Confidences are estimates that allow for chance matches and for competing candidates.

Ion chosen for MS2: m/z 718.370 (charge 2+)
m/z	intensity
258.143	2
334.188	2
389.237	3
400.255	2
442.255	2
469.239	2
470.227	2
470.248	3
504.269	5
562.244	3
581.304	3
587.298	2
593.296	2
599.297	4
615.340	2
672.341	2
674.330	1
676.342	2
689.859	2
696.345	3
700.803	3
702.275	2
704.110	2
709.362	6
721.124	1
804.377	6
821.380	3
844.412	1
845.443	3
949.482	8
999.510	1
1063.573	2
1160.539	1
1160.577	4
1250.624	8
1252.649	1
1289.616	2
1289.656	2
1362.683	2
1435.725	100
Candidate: GQSTIKTESDIEK
Est. probability: 99%
Chemical formula: C59H102N16O25; Monoisotopic mass: 1434.7202 Da; Intensity explained: 75%; Cleavages seen: 9 of 12; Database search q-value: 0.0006; Protein match: Formate-dependent phosphoribosylglycinamide formyltransferase (purT, A0A1M5FZA7); Position in protein: 152-164; Taxon: Flavobacterium johnsoniae; Measured neutral mass: 1434.725 Da
Ion assignments:
389.237 → y3
504.269 → y4
821.380 → y7
949.482 → y8
1250.624 → y11
689.859 → y12++
615.340 → b6
845.443 → b8
1160.577 → b11
1289.616 → b12
258.143 → y2-H2O
804.377 → y7-NH3
469.239 → b5-H2O
470.227 → b5-NH3
709.362 → prec-H2O++
1435.725 → prec

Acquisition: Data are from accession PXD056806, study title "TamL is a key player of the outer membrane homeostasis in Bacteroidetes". The sample under study is from Flavobacterium johnsoniae. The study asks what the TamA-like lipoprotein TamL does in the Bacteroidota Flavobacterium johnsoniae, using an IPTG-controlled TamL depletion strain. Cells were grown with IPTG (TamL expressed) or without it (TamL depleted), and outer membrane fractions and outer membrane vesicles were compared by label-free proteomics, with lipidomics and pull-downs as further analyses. Sample details: medium: CYE medium. The sample was digested using trypsin. Mass spectrometer used: timsTOF Pro.